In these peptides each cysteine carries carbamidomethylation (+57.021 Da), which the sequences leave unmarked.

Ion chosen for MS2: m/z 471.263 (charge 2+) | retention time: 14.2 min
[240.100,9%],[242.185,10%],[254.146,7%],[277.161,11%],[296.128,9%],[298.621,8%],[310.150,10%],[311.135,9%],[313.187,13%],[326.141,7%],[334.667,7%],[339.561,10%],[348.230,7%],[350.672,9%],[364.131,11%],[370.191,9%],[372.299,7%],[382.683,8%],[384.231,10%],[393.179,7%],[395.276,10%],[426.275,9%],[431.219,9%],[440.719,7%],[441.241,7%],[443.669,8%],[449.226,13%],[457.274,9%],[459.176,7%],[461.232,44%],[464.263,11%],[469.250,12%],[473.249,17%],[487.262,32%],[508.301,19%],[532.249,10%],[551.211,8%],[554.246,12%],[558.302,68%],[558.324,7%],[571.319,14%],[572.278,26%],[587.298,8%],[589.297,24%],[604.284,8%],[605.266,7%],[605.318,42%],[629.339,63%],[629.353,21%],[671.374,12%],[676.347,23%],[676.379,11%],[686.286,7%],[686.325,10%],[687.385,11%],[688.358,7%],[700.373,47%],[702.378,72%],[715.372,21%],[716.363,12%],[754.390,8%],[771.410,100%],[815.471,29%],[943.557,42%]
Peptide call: AVAAAAPQSR (0.99)
Elemental formula: C39H68N14O13 | Taxon: Caulobacter vibrioides
Marked peaks: y8 (771.41), y5 (558.30), y6 (629.34), y7 (700.37), y4 (487.26), b4 (313.19), y4-H2O (469.25), b5 (384.23), y8-NH3 (754.39)

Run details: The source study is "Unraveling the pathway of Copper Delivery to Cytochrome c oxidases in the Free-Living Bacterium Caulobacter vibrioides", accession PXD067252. The specimen is from Caulobacter vibrioides NA1000. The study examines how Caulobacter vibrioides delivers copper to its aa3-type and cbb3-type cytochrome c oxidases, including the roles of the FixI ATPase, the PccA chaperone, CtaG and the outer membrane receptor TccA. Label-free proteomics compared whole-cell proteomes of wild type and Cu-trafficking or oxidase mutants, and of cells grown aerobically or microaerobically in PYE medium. The sample: strain: NA1000; material: whole cells. The peptides result from digestion with trypsin. The measurements were made on timsTOF Pro.